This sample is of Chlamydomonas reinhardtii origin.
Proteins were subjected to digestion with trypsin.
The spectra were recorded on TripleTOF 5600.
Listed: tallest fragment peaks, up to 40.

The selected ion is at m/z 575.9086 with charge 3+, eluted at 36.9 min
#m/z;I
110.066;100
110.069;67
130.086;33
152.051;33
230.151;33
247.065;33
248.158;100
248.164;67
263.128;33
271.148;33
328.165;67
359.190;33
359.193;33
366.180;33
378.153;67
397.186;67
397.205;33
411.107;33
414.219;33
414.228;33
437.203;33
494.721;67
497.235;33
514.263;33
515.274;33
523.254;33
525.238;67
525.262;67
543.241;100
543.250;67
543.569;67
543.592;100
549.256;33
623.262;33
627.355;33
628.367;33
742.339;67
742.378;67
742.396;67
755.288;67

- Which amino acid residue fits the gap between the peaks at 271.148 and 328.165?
  Taking the difference yields 57.017, in agreement with glycine (G), residue mass 57.021.

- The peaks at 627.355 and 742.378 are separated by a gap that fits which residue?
  The difference is 115.023, which corresponds to aspartate (D), residue mass 115.027.

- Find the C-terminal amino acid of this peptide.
  K (lysine).

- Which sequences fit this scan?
  GRGGS(ph)QDDMDIHETK
Assignment confidence: 99%

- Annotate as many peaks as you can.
  Imm-H at 110.07, y1-NH3 at 130.09, y2-H2O at 230.15, y2 at 248.16, b6-H3PO4^2+ at 263.13, b3 at 271.15, b4 at 328.17, y3-H2O at 359.19, b8-H3PO4^2+ at 378.15, b5-H3PO4 at 397.19, y7^2+ at 437.20, y8^2+ at 494.72, y4-NH3 at 497.24, y4 at 514.26, b6-H3PO4 at 525.26, p-H3PO4^3+ at 543.24, y5 at 627.36, y6 at 742.38, b8-H3PO4 at 755.29

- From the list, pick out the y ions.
  y2, y4, y5, y6, y7 and y8.

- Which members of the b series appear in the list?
  b3 and b4.

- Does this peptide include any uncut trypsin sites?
  n = 1; after R2.

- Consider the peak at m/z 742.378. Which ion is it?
  Ion: y6. m/z: 742.378. Corresponds to the last 6 residues (DIHETK), charge 1+.